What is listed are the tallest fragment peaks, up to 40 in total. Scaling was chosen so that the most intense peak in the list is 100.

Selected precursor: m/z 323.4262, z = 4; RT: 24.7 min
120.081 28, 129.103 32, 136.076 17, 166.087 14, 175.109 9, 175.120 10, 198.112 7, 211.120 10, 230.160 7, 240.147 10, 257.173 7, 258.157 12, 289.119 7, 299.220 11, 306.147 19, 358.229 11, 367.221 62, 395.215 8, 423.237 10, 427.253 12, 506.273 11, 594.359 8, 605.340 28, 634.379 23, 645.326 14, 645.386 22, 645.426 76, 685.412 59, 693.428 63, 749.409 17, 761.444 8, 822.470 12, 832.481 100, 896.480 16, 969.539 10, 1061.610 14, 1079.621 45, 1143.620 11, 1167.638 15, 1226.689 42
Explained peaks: {"166.09": "y1 +F", "423.24": "y3 +TR", "896.48": "y7", "258.16": "b2 +RT", "395.22": "b3 +H", "198.11": "b3^2", "506.27": "y4-CH4SO", "605.34": "y5-CH4SO", "761.44": "y6-CH4SO", "832.48": "y7-CH4SO", "969.54": "y8-CH4SO", "240.15": "b2-H2O", "1061.61": "b9-CH4SO", "230.16": "a2", "367.22": "a3", "120.08": "imm(F)"}
Ranked matches:
1. RTHARVM[Oxidation]TRF (0.90)
Molecular formula: C54H91N21O14S
Monoisotopic mass: 1289.6775 Da
Mass error: -1.4 ppm
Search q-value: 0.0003
Organism: Homo sapiens

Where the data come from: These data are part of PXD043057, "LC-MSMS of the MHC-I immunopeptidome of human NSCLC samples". Sample organism: Homo sapiens. Conditions of this sample: material: lung tumor tissue; clinical group: non-small cell lung carcinoma; extract: MHC class I immunoprecipitation (W6/32), eluted peptides. The analysis was done without digesting the sample with a protease. What were the spectra measured on? orbitrap.